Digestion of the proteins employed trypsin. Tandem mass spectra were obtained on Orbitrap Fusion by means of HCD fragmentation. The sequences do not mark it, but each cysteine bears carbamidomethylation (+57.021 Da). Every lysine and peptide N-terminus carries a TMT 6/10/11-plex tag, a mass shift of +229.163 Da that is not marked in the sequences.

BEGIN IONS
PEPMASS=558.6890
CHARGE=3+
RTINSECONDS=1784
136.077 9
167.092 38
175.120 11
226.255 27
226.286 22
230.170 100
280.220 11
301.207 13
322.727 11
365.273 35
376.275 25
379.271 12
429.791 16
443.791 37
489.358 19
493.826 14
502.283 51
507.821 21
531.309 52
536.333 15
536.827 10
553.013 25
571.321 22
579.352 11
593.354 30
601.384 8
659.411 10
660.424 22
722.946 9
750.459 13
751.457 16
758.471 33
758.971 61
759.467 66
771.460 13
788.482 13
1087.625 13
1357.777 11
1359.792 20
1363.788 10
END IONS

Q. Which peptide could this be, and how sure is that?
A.
1. KGLEQGNLK: 99%

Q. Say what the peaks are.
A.
- y1 +K, 376.275
- y2 +L, 489.358
- y4 +GN, 660.424
- y5 +Q, 788.482
- y8 +GLE, 1087.625
- b2^2 +KG, 322.727
- b3^2 +L, 379.271
- b4^2 +E, 443.791
- b5^2 +Q, 507.821
- b6^2 +G, 536.333
- b7^2 +N, 593.354
- y5-NH3, 771.460
- parent-NH3^3, 553.013
- tag ion, 230.170